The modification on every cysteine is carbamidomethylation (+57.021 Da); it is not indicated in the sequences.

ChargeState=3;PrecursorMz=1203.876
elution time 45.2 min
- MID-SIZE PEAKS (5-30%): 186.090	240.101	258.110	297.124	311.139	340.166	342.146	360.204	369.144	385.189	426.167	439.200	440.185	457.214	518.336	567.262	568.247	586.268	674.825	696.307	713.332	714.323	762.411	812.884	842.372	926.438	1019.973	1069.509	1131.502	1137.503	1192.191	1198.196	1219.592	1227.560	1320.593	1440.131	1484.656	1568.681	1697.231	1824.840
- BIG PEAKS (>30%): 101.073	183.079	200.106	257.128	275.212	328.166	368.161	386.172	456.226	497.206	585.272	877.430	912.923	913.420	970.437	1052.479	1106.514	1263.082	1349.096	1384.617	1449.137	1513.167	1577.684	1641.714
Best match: AQQGAEGAEAGDANSDVVDAEFEEINDDEDKDKK - firm
Mods: none; Chemical formula: C146H225N41O66; Theoretical neutral mass: 3608.5510 Da; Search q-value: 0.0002; From protein: Chaperone protein DnaK (dnaK, A0A1D2KP24); Position in protein: 579-612
Ion assignments: imm(Q) 101.073, b2-NH3 183.079, int(QG) 186.090, b2 200.106, int(GAE-H2O) 240.101, int(QQ) 257.128, int(GAE) 258.110, y2 275.212, b3-NH3 311.139, b3 328.166, b4-NH3 368.161, b4 385.189, int(QGAE) 386.172, b5-NH3 439.200, b5 456.226, y4 518.336, b6-H2O 567.262, b6-NH3 568.247, b6 585.272, y11²⁺ 674.825, b8-NH3 696.307, b8 713.332, y6 762.411, y13²⁺ 812.884, b9 842.372, y7 877.430, y15²⁺ 912.923, b10 913.420, b11 970.437, y17²⁺ 1019.973, y18²⁺ 1069.509, y9 1106.514, y32³⁺ 1137.503, prec-NH3³⁺ 1198.196, y10 1219.592, y21²⁺ 1227.560, y22²⁺ 1263.082, y23²⁺ 1320.593, y24²⁺ 1349.096, y25²⁺ 1384.617, y26-H2O²⁺ 1440.131, y26²⁺ 1449.137, y27²⁺ 1484.656, y28²⁺ 1513.167, y29-H2O²⁺ 1568.681, y29²⁺ 1577.684, y31²⁺ 1641.714, y32-NH3²⁺ 1697.231, y15 1824.840

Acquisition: Sample conditions: material: bacterial cells; medium: meat simulation medium; time: exponential growth phase. Enzyme: trypsin. The measurements used Q Exactive HF-X as the mass spectrometer and HCD for fragmentation.